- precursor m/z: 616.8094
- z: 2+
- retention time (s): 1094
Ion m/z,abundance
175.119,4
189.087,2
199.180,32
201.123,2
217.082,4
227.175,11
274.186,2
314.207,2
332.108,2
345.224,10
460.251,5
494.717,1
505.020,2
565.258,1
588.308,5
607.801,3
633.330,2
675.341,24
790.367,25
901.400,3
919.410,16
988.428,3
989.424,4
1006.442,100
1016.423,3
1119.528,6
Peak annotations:
* 175.119 = y1
* 189.087 = internal SE-CO
* 199.180 = a2
* 201.123 = internal LS
* 217.082 = internal SE
* 227.175 = b2
* 274.186 = y2
* 314.207 = b3
* 332.108 = internal SED
* 345.224 = y3
* 460.251 = y4
* 494.717 = y9-H2O 2+
* 588.308 = y5
* 607.801 = precursor-H2O 2+
* 675.341 = y6
* 790.367 = y7
* 901.400 = y8-H2O
* 919.410 = y8
* 988.428 = y9-H2O
* 989.424 = y9-NH3
* 1006.442 = y9
* 1119.528 = y10
Top hit: LLSEDSQDAVR, probability 0.99
Chemical formula: C50H85N15O21
Monoisotopic mass: 1231.6044 Da
From protein: Serine/threonine-protein phosphatase 2A (SS50377_10370, V6LX20)
Species: Spironucleus salmonicida
Order taken from the database: none

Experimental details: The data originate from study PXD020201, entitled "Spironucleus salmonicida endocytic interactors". The sample was prepared from Spironucleus salmonicida. Sample details: extract: native anti-HA co-immunoprecipitation eluate. Cleavage enzyme: trypsin. Instrument used: Orbitrap Fusion Lumos.